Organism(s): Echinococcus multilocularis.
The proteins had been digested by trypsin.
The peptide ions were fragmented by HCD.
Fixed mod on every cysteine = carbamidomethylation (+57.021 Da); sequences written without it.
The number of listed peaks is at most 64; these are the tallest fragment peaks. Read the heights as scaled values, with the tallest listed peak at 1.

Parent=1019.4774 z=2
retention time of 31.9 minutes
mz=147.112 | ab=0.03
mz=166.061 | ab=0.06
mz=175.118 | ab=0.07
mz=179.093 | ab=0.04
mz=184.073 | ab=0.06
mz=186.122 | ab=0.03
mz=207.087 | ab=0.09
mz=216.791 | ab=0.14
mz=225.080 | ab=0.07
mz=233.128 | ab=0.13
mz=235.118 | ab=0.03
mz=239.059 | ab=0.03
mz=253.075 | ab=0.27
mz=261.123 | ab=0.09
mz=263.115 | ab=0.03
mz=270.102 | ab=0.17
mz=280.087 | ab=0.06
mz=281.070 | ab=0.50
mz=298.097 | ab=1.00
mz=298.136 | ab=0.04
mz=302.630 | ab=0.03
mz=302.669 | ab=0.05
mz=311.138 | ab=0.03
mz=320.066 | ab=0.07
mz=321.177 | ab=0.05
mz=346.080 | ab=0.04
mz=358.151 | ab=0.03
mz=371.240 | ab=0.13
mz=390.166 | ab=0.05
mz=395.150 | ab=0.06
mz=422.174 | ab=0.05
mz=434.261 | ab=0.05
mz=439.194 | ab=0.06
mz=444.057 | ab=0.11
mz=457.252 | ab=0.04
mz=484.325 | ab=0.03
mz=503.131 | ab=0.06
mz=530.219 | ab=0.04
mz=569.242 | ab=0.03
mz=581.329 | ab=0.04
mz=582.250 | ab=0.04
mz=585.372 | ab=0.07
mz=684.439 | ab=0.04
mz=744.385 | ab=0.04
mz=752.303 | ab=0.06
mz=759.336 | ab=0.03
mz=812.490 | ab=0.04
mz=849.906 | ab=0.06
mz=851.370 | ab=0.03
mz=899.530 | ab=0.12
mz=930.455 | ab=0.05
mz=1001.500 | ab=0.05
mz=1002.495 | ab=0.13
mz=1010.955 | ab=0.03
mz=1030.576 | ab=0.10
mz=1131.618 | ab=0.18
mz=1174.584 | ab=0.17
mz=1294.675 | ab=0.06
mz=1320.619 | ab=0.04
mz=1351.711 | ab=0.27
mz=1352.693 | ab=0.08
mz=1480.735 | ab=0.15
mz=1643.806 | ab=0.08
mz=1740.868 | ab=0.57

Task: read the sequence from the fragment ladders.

From precursor m/z 1019.4774 and charge 2+, the neutral mass comes to 2036.940 Da.

The y series goes from the C-terminus, and its starting value is water plus a proton (19.018):
y1 175.118: +156.100 = R
y3 371.240: +196.122 = maybe P + V; order not shown
y4 484.325: +113.085 = L/I
y5 585.372: +101.047 = T
y6 684.439: +99.067 = V
y7 812.490: +128.051 = Q
y8 899.530: +87.040 = S
y9 1030.576: +131.046 = M
y10 1131.618: +101.042 = T
y11 1294.675: +163.057 = Y
y12 1351.711: +57.036 = G
y13 1480.735: +129.024 = E
y14 1643.806: +163.071 = Y
y15 1740.868: +97.062 = P
The last y ion falls 297.08 short of MH+, which corresponds to maybe C(+57.02) + H; order not shown

Start at 1.007 (a proton) and follow the b series from the N-terminus:
b2 298.097: +297.090 = maybe C(+57.02) + H; order not shown
b3 395.150: +97.053 = P

The steps fix [297.090]PYEGYTMSQVTL[196.122]R, where a mass stands for residues that they leave open. Any L could be I.

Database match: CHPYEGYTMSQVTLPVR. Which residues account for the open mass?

297.090: C(+57.02)H, 297.090 by calculation
196.122: PV, 196.121 by calculation
The whole peptide comes to 2036.945 Da, against 2036.940 measured.

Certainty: 99%
Assignments: 175.118 y(1), 371.240 y(3), 484.325 y(4), 585.372 y(5), 684.439 y(6), 812.490 y(7), 899.530 y(8), 1030.576 y(9), 1131.618 y(10), 1294.675 y(11), 1351.711 y(12), 1480.735 y(13), 1643.806 y(14), 1740.868 y(15), 298.097 b(2), 395.150 b(3), 930.455 y(16)-H2O²⁺, 280.087 b(2)-H2O, 270.102 a(2), 1010.955 precursor-NH3²⁺, 233.128 int. PY-CO, 235.118 int. HP, 261.123 int. PY, 390.166 int. PYE